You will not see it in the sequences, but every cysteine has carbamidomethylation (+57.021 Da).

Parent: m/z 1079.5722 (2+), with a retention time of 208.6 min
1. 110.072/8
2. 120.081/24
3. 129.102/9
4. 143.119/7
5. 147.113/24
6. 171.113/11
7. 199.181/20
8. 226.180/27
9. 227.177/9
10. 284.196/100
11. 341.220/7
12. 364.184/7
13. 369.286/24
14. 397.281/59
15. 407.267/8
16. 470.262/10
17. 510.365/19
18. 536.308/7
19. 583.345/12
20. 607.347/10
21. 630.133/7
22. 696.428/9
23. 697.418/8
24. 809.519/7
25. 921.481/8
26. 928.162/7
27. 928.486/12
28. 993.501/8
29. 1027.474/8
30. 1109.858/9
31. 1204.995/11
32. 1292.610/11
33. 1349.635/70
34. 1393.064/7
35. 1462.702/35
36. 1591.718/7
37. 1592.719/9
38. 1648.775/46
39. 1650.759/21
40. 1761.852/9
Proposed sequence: GIILIGEIGGNAEENAAEFLK [99%]
Modified residues: none
Calculated monoisotopic mass: 2157.1317 Da
Precursor error: -0.9 ppm
Cleavages seen: 11 of 20
Protein match: Succinate--CoA ligase [ADP/GDP-forming] subunit alpha, mitochondrial (SUCLG1, P53597)
Protein positions: 251-271
Taxon: Homo sapiens
Precursor neutral mass: 2157.130 Da
Order taken from the database: G1-I2, G6-E7, G10-A16, F19-L20
Identified fragments:
immonium F	120.081
y1-H2O	129.102
a2	143.119
y1	147.113
b2	171.113
internal II-CO	199.181
internal II	227.177
b3	284.196
a4	369.286
b4	397.281
y3	407.267
b5	510.365
y4	536.308
y5	607.347
b7	696.428
b8	809.519
y12	1292.610
y13	1349.635
y16	1648.775
y17	1761.852

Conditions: The material is from Homo sapiens. Fragmentation type: HCD.